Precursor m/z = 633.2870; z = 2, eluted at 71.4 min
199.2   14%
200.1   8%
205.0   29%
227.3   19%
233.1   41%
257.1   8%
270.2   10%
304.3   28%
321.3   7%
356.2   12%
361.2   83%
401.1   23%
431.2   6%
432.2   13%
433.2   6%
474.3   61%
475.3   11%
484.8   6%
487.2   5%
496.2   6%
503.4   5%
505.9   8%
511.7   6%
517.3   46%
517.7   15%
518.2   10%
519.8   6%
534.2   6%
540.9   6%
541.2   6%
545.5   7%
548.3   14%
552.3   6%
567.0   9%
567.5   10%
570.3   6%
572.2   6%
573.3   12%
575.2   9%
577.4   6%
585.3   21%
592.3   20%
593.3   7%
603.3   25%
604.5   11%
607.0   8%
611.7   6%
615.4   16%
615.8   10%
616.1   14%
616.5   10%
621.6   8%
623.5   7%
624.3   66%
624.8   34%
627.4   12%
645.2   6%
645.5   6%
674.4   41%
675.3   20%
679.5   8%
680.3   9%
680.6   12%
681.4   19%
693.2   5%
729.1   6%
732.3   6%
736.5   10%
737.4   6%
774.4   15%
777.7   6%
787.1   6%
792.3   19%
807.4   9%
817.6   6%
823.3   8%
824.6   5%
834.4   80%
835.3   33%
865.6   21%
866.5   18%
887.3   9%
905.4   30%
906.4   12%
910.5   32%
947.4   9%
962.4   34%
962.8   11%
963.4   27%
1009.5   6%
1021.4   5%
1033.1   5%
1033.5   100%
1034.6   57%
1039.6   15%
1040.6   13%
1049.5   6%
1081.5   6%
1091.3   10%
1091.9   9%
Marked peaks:
361.2 y2 +WR
474.3 y3 +I
603.3 y4 +E
674.4 y5 +A
834.4 y6 +C(+57.02)
962.4 y7 +Q
1033.5 y8 +A
517.3 y8^2
233.1 b2 +TM
304.3 b3 +A
432.2 b4 +Q
592.3 b5 +C(+57.02)
792.3 b7 +AE
905.4 b8 +I
1091.3 b9 +W
585.3 y4-18
575.2 b5-17
645.2 b6-18
774.4 b7-18
887.3 b8-18
205.0 a2
624.3 precursor-18^2
475.3 y3+i
593.3 b5+i
604.5 y4+i
675.3 y5+i
835.3 y6+i
906.4 b8+i
1034.6 y8+i
Ranking:
  TMAQC(+57.02)AEIWR | 0.99
Modified residues: carbamidomethylation on C5 | Formula: C53H84N16O16S2 | Monoisotopic mass: 1264.5693 Da | Backbone bonds with an ion: 8 of 9 | Source protein: HMG box domain-containing protein (AB1Y20_008052, A0AB34ITA5) | Taxon: Prymnesium parvum | Measured neutral mass: 1264.559 Da | Residues the ladder does not order: T1-M2

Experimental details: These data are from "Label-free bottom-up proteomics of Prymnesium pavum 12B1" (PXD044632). The sample comes from Prymnesium parvum. Sample conditions: strain: 12B1; material: lyophilized cell pellet; extract: tryptic peptides (urea/SDS lysate). Protease for the digest: trypsin. Measured on Orbitrap Fusion (CID). Fragment masses are of low resolution, good to about 0.5 m/z.